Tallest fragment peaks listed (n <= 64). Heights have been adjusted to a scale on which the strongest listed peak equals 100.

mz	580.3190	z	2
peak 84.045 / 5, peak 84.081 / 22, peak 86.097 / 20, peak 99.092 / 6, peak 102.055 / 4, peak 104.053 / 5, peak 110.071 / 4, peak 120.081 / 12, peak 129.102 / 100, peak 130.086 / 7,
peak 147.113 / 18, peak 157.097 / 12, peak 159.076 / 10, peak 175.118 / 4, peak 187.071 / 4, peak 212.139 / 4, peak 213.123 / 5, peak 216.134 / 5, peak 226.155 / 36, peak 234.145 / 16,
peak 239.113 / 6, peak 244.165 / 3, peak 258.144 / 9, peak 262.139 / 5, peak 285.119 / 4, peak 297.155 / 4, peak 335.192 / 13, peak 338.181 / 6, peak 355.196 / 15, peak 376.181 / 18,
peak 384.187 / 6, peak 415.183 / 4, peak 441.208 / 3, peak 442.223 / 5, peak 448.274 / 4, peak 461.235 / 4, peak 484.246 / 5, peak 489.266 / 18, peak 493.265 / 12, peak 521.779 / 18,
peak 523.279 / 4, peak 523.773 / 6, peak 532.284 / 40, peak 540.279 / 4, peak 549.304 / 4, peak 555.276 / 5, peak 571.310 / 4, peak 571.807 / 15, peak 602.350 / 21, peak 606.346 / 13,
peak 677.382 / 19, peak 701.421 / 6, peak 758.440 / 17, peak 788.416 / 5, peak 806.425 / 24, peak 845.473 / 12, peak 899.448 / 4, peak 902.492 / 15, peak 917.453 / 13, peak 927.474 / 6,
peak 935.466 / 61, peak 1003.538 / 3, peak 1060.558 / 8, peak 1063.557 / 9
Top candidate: VGTGSGVIINDK - 99%
PTMs: none
Chemical formula: C49H86N14O18
Calculated mass: 1158.6245 Da
Precursor mass error: -0.9 ppm
Explained intensity: 50%
Measured neutral mass: 1158.623 Da
Stretches of unproven order: none
Fragment annotation:
147.113  y1
262.139  y2
376.181  y3
489.266  y4
602.350  y5
701.421  y6
758.440  y7
845.473  y8
902.492  y9
1003.538  y10
1060.558  y11
157.097  b2
258.144  b3
130.086  y1-NH3
493.265  y10-H2O^2+
521.779  y11-H2O^2+
297.155  b4-H2O
384.187  b5-H2O
441.208  b6-H2O
540.279  b7-H2O
129.102  a2
571.310  precursor-H2O^2+
571.807  precursor-NH3^2+
159.076  internal-GT
84.081  imm(K-NH3)
86.097  imm(L/I)

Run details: The biological material was derived from Maribacter sp. MAR_2009_72. For digestion, trypsin was used. Instrument = Q Exactive HF; fragmentation = HCD.